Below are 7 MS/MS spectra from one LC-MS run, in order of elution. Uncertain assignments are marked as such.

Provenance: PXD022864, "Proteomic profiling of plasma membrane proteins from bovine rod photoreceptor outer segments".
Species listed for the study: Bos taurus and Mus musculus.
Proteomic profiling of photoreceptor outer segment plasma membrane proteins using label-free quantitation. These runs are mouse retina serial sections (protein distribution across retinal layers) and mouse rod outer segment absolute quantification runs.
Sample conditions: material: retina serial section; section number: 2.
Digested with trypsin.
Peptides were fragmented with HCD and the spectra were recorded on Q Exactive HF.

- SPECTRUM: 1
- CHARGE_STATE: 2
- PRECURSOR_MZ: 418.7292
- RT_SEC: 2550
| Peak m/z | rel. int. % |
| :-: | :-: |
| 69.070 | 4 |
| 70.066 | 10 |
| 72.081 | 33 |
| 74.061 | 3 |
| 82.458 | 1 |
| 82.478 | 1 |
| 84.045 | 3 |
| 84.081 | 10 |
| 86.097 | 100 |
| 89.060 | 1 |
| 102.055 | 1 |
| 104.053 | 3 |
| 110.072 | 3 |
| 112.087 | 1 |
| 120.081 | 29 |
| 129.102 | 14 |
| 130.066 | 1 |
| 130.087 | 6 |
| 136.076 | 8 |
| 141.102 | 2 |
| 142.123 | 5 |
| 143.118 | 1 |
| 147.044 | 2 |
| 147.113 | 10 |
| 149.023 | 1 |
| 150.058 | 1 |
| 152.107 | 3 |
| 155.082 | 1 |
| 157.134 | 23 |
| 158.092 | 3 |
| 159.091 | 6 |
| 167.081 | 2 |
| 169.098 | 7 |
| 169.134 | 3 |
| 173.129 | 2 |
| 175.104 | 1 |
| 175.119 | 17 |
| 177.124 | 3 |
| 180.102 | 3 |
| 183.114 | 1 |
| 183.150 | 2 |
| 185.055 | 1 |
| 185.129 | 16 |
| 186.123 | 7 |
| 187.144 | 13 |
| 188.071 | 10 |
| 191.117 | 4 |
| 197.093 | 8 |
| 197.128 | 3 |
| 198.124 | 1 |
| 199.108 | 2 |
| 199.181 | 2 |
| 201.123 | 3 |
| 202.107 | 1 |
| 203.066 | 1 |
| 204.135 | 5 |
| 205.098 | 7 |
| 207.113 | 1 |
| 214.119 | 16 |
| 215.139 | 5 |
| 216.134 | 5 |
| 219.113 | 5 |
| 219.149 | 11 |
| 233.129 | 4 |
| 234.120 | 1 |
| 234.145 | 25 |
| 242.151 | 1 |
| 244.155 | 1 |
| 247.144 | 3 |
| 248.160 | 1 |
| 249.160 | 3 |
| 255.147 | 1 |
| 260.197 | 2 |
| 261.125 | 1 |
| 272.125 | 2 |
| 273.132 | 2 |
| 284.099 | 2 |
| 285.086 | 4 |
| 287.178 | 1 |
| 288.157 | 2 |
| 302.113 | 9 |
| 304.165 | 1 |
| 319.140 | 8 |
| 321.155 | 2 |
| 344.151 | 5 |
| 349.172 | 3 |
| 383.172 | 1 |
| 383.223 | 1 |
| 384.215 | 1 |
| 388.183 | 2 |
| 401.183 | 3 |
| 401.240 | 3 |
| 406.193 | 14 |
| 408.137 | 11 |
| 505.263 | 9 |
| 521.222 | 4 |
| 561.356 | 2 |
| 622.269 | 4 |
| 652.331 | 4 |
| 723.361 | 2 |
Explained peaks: V immonium 72.081; K-NH3 immonium 84.081; L/I immonium 86.097; F immonium 120.081; y1-H2O 129.102; y1-NH3 130.087; y1 147.113; a2 157.134; int DS-H2O 185.055; b2 185.129; int AF-CO 191.117; int DS 203.066; y2-H2O 216.134; int AF 219.113; int FV-CO 219.149; y2 234.145; int FV 247.144; int VGD 272.125; int FVG 304.165; y3 349.172; y4-H2O 388.183; y4 406.193; y5 505.263; y6 652.331; y7 723.361
First choice: IAFVGDSK
Confidence: 99%
Share of listed intensity explained: 55%
Source protein: Retinal-specific phospholipid-transporting ATPase ABCA4 (Abca4, O35600)

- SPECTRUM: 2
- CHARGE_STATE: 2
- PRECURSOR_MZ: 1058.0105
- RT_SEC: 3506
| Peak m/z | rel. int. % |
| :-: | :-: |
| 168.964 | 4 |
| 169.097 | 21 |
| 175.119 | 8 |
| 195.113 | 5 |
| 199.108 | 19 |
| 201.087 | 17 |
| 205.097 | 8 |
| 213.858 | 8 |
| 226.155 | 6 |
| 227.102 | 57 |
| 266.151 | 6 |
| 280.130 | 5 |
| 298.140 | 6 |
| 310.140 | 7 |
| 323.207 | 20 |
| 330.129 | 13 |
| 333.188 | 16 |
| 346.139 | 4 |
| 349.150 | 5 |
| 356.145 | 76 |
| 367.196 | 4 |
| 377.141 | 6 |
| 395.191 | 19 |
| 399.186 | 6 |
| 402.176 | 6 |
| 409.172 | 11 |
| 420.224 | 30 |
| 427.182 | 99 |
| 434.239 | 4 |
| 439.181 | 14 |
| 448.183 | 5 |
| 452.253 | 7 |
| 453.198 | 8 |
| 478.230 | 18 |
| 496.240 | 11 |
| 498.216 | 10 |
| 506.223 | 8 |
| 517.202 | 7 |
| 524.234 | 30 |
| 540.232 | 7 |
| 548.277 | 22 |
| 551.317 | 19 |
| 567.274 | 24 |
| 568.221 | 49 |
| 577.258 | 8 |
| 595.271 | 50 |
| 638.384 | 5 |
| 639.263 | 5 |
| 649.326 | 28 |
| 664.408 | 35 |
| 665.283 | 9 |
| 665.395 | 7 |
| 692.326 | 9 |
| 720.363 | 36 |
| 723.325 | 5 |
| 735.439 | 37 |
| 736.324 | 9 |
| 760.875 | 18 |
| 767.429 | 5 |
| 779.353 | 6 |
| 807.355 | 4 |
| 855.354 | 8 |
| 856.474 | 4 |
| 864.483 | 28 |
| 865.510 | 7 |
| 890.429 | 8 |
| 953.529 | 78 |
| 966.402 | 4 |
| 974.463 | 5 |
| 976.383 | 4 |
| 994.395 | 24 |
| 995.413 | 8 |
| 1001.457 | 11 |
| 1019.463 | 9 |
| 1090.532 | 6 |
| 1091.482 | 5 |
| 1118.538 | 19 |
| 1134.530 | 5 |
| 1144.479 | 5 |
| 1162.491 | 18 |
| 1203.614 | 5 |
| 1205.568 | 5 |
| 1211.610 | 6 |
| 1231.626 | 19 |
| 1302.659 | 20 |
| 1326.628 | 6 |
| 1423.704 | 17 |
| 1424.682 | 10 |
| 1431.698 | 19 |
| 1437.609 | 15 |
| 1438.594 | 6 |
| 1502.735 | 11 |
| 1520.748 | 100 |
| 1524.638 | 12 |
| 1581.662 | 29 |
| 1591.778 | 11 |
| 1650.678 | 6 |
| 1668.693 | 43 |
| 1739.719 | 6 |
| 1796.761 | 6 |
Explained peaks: b2 169.097; y2-H2O 201.087; b3 266.151; int APE-H2O 280.130; int APE 298.140; int PPD 310.140; int PPK 323.207; int EEA 330.129; int PEE 356.145; a4 367.196; b4 395.191; int APEE 427.182; int PPDE 439.181; int EPPK 452.253; int EEPP 453.198; a5 496.240; b5-H2O 506.223; b5 524.234; int PPKEV 551.317; a6 567.274; int PPDEE 568.221; b6-H2O 577.258; b6 595.271; int PKEVLA 638.384; b7 692.326; y14 2+ 760.875; y8 856.474; y9 953.529; b11-H2O 1144.479; b11 1162.491; y11 1211.610; y12 1326.628; y13 1423.704; y14-H2O 1502.735; y14 1520.748; y15 1591.778
First choice: PAPEEAPPDEEPPKEVLAEA
Confidence: 99%
Share of listed intensity explained: 50%
Source protein: Rod outer segment membrane protein 1 (Rom1, P32958)

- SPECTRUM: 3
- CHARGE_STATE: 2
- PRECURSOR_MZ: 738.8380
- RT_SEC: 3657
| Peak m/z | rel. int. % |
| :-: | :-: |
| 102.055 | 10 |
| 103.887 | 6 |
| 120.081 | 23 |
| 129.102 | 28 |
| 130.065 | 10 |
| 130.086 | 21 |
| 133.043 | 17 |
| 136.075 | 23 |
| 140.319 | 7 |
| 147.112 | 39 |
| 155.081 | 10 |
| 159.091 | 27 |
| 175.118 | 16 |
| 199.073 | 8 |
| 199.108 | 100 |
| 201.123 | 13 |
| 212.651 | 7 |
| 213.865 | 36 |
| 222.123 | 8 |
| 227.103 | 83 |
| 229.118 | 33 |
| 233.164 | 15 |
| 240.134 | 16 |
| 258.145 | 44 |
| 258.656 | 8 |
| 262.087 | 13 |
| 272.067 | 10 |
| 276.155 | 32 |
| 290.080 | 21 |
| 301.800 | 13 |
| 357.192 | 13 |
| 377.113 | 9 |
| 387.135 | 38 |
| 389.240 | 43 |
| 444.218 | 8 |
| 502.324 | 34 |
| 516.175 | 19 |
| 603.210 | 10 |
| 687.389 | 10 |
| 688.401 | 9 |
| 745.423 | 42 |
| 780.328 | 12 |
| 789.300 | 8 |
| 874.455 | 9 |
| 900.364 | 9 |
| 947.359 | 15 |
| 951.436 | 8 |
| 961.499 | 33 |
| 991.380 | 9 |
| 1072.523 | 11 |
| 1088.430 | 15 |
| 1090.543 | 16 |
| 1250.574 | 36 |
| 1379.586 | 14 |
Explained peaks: E immonium 102.055; y1-H2O 129.102; y1-NH3 130.086; C(cam) immonium 133.043; y1 147.112; W immonium 159.091; a2 199.108; b2 227.103; y2-H2O 258.145; int EC(+57.02)-CO 262.087; y2 276.155; int EC(+57.02) 290.080; int GWL 357.192; int C(+57.02)ES 377.113; b3 387.135; y3 389.240; y4 502.324; b4 516.175; b5 603.210; y5 688.401; y6 745.423; y7 874.455; y8 961.499; y9-H2O 1072.523; b9 1088.430; y9 1090.543; y10 1250.574
First choice: PEC(+57.02)ESEGWLLEK
Confidence: 99%
Share of listed intensity explained: 68%

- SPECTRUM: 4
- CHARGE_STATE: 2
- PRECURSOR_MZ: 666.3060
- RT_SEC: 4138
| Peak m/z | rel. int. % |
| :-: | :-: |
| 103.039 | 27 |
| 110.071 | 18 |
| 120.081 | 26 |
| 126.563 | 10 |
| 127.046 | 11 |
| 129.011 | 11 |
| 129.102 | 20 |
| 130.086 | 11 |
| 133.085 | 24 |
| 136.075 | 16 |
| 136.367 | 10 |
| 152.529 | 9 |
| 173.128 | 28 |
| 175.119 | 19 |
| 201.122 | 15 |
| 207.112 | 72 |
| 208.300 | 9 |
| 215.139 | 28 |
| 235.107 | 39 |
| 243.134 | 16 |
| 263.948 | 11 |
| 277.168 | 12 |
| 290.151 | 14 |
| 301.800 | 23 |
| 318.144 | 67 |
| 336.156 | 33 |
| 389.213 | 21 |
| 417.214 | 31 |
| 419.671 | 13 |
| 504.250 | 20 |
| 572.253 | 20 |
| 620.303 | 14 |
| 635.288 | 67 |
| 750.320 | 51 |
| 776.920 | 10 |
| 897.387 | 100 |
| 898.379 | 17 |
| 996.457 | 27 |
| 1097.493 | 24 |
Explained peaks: F immonium 120.081; int TV-CO 173.128; y1 175.119; int TV 201.122; a2 207.112; b2 235.107; y6 2+ 318.144; b3 336.156; y4 417.214; y5 504.250; y6 635.288; y7 750.320; y8 897.387; y9 996.457; y10 1097.493
First choice: SFTVFDMSGQGR
Confidence: 99%
Share of listed intensity explained: 62%

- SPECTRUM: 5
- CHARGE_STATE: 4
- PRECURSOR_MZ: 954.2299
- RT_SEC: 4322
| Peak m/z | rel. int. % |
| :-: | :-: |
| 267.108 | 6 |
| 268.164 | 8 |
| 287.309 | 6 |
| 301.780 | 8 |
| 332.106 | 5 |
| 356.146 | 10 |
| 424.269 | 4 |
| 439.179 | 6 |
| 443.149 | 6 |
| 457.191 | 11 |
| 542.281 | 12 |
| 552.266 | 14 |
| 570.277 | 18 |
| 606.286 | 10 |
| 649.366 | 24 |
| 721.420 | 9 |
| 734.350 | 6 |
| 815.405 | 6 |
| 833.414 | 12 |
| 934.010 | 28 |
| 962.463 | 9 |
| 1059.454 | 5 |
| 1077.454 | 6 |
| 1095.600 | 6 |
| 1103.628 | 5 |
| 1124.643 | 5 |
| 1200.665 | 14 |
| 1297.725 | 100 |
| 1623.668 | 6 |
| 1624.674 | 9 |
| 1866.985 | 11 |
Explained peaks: b2 267.108; int GPL 268.164; int DTD 332.106; int PEE 356.146; int PEET 457.191; int PEETL 570.277; b5 606.286; y12 2+ 649.366; y7 721.420; b6 734.350; b7-H2O 815.405; b7 833.414; y17 2+ 934.010; b8 962.463; b9-H2O 1059.454; y20 2+ 1095.600; y10 1103.628; y11 1200.665; y12 1297.725; b15 1623.668; b15 isotope 1624.674; y17 1866.985
First choice: EHPELQVEDTDADSGPLIPEETLPPPERPPPSPVK selected as M+1
Confidence: 90%
Share of listed intensity explained: 83%
Source protein: Cyclic nucleotide-gated channel beta-1 (Cngb1, E1AZ71)

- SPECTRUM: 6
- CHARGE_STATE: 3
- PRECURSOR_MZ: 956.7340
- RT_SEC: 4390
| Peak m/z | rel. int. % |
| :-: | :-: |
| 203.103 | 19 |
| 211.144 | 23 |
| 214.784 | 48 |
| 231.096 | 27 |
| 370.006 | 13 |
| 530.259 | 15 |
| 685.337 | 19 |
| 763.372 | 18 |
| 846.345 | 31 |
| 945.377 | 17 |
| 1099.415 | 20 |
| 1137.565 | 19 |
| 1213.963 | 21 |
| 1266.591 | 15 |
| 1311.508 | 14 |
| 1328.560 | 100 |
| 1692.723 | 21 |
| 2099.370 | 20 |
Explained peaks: a2 203.103; int PL 211.144; b2 231.096; y5 685.337; y14 2+ 846.345; y11-NH3 1311.508; y11 1328.560
First choice: TEPLTEEMEDPEHPEGMNDSFFER selected as M+2
Confidence: 60%

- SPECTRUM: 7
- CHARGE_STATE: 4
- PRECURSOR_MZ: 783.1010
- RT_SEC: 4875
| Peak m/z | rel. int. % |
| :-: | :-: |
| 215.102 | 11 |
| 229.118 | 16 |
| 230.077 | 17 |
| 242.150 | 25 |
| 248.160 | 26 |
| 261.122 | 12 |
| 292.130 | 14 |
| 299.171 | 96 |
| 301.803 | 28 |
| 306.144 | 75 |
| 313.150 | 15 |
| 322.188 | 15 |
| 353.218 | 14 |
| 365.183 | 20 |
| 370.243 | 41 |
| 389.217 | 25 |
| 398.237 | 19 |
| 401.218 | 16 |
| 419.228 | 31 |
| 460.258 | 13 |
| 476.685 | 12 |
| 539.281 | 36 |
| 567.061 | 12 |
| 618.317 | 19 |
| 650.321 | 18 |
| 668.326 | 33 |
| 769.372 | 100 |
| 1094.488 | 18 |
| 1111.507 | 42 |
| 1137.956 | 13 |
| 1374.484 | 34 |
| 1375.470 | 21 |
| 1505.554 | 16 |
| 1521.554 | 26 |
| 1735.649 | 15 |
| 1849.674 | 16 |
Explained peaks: int VD 215.102; int DN 230.077; y2 248.160; int YQ 292.130; b3 299.171; int PNT 313.150; a4 370.243; b4 398.237; y4 539.281; y5-H2O 650.321; y5 668.326; y6 769.372; y9-NH3 1094.488
First choice: IANVPNTEEDEHFC(+57.02)DFVDNLTEYQTK selected as M+1
Confidence: 90%
Share of listed intensity explained: 46%
Source protein: Rod cGMP-specific 3',5'-cyclic phosphodiesterase subunit alpha (Pde6a, P27664)